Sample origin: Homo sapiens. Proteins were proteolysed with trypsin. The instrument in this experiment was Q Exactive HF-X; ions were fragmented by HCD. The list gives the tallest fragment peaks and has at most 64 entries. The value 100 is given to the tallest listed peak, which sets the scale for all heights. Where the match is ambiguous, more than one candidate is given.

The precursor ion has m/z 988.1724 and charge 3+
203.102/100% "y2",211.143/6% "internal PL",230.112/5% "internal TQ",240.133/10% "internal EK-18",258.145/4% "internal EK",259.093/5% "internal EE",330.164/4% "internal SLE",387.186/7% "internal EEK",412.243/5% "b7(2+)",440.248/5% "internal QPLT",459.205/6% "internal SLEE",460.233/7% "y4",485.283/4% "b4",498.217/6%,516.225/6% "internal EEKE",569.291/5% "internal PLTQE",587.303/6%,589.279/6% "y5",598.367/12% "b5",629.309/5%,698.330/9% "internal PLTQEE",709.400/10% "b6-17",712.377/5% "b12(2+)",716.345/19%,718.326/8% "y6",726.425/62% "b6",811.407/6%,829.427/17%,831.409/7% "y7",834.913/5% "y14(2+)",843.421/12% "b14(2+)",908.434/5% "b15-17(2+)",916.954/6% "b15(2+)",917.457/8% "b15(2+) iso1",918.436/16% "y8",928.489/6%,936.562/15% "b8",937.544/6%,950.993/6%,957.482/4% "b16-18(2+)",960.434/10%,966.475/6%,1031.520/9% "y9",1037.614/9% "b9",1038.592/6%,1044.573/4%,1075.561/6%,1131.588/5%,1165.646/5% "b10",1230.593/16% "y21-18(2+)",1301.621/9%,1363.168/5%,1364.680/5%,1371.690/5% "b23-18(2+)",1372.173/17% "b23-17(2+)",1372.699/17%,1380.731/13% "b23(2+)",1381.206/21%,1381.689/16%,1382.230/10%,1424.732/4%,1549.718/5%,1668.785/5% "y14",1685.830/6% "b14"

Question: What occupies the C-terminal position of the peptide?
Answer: S (serine).

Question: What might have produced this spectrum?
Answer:
#1 QRLSIQPLTQEEFDFVLSLEEKEPS	99%

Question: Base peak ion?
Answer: The peak at m/z 203.102 comes from y2, that is, the last 2 residues (PS), charge 1+.

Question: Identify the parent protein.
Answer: Thymocyte nuclear protein 1 (THYN1, Q9P016), residues 201 to 225.

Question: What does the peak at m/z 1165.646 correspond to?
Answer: m/z 1165.646, ion b10, the first 10 residues (QRLSIQPLTQ), charge 1+.